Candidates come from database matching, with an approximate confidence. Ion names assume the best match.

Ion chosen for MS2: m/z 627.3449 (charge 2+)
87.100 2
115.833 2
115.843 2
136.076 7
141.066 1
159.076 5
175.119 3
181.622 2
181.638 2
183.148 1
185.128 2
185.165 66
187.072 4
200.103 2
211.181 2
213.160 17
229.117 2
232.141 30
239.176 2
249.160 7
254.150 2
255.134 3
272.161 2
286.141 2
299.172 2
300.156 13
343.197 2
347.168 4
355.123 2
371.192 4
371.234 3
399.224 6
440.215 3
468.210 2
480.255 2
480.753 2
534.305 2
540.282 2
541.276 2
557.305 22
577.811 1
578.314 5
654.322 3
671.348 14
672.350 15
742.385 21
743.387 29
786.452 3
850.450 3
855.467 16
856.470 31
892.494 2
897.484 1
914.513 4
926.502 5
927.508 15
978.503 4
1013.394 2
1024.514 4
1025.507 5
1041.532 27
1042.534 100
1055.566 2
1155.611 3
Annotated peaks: 159.076 = int N[+0.9840]A-CO; 175.119 = y1; 185.128 = int AL; 185.165 = a2; 187.072 = int N[+0.9840]A; 213.160 = b2; 229.117 = int IN[+0.9840]; 232.141 = y2; 286.141 = int IDG; 299.172 = int LAN; 300.156 = int IN[+0.9840]A; 347.168 = y3; 371.192 = int N[+0.9840]ALA; 399.224 = b4; 440.215 = int NPID; 540.282 = y5-NH3; 557.305 = y5; 577.811 = y11 2+; 654.322 = y6-NH3; 671.348 = y6; 742.385 = y7; 855.467 = y8; 926.502 = y9; 1024.514 = y10-NH3; 1041.532 = y10
Likeliest peptide: VIN[+0.9840]ALANPIDGR (prob. 0.99)
Chemical formula: C54H92N16O18
Theoretical neutral mass: 1252.6776 Da
Precursor error: -1.8 ppm
Intensity explained: 50%
Bond coverage: 10 of 11
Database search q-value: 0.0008
From protein: ATP synthase subunit alpha, chloroplastic (atpA, P56757)
Protein positions: 108-119
Observed mass: 1252.675 Da

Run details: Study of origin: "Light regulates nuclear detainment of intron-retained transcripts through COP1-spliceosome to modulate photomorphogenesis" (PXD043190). The sample analysed here came from Arabidopsis thaliana. Sample details: genotype: DCS3 overexpression (HA tag); treatment: immunoprecipitation bait DCS3 (HA tag). The peptides result from digestion with trypsin. Note that the data were acquired on Orbitrap Fusion with HCD fragmentation.